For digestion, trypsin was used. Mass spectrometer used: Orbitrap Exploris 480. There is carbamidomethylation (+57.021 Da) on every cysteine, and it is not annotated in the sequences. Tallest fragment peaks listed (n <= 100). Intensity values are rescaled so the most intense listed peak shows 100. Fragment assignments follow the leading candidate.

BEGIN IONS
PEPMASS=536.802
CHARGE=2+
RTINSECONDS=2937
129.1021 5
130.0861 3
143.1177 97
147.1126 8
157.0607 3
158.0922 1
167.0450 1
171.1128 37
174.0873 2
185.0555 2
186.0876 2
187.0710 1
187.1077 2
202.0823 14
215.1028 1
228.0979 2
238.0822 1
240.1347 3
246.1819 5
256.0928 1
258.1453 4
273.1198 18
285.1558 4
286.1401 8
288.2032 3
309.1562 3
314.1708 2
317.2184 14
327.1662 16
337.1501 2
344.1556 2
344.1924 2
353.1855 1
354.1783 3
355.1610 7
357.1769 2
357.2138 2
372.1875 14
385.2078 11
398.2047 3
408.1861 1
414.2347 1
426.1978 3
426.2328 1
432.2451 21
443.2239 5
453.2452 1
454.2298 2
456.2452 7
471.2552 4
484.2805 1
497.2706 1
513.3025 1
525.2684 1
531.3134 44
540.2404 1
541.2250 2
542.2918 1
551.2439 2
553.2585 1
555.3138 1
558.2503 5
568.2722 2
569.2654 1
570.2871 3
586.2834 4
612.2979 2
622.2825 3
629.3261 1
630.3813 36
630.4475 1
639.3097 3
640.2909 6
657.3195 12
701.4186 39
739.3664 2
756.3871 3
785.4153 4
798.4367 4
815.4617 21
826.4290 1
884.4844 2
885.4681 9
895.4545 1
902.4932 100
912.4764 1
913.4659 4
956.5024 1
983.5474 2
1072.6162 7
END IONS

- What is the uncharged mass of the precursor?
  (m/z − 1.00728) × 2 = 1071.589 Da.

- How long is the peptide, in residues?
  11 residues long.

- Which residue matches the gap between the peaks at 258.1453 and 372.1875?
  The match is asparagine (N): gap 114.0422, residue mass 114.0429.

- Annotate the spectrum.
  147.1126 -> y1, 246.1819 -> y2, 317.2184 -> y3, 432.2451 -> y4, 531.3134 -> y5, 630.3813 -> y6, 701.4186 -> y7, 815.4617 -> y8, 902.4932 -> y9, 171.1128 -> b2, 258.1453 -> b3, 372.1875 -> b4, 443.2239 -> b5, 542.2918 -> b6, 756.3871 -> b8, 129.1021 -> y1-H2O, 130.0861 -> y1-NH3, 414.2347 -> y4-H2O, 513.3025 -> y5-H2O, 798.4367 -> y8-NH3, 884.4844 -> y9-H2O, 885.4681 -> y9-NH3, 983.5474 -> y10-H2O, 240.1347 -> b3-H2O, 354.1783 -> b4-H2O, 355.1610 -> b4-NH3, 426.1978 -> b5-NH3, 525.2684 -> b6-NH3, 739.3664 -> b8-NH3, 143.1177 -> a2, 344.1924 -> a4, 158.0922 -> internal NA-CO, 174.0873 -> internal SN-CO, 186.0876 -> internal NA, 187.0710 -> internal DA, 187.1077 -> internal VS, 202.0823 -> internal SN, 215.1028 -> internal VD, 273.1198 -> internal SNA, 285.1558 -> internal NAV, 286.1401 -> internal VDA, 314.1708 -> internal VVD, 385.2078 -> internal AVVD

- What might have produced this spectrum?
  AVSNAVVDAVK, 0.99

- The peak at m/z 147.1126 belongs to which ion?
  The ion y1 accounts for m/z 147.1126: the last residue (K), charge 1+.

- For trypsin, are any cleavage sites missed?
  No missed sites.

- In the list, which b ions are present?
  b2, b3, b4, b5, b6 and b8.